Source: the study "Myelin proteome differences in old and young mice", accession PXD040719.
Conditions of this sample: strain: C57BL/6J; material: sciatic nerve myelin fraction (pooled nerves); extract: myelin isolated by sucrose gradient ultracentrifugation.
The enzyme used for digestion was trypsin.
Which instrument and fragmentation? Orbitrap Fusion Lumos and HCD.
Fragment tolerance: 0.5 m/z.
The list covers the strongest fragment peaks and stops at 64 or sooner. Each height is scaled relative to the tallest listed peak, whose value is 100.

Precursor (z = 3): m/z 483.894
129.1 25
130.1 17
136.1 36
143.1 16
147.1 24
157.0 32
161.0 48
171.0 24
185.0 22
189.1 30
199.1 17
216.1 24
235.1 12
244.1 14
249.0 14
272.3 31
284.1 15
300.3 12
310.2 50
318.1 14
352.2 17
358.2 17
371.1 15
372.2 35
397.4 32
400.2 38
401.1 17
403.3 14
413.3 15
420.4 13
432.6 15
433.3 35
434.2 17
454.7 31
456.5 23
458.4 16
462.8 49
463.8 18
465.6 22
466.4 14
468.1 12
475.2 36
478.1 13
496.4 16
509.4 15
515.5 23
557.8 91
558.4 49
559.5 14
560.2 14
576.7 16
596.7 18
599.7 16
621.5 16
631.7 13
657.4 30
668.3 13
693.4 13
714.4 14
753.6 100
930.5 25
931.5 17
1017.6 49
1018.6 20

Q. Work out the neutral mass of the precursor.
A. 1448.660 Da, the result of (m/z minus 1.00728) times 3.

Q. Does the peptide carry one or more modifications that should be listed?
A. The answer is yes: oxidation on M3.

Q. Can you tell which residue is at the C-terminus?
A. Lysine (K).

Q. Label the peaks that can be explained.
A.
129.1 → y1-H2O
136.1 → Y immonium
147.1 → y1
161.0 → a2
189.1 → b2
310.2 → y2
318.1 → b3-H2O
372.2 → y10+++
397.4 → b8++
433.3 → b4
465.6 → y8++
478.1 → precursor-H2O+++
509.4 → y9++
557.8 → y10++
560.2 → y4
657.4 → y5
714.4 → y6
930.5 → y8
931.5 → y8 M+1
1017.6 → y9
1018.6 → y9 M+1

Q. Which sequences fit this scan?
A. STM(+15.99)PSSEGPHIYK
Match confidence: high, 99%
Close rivals: none

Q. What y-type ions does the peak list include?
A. y1, y2, y4, y5, y6, y8, y9 and y10.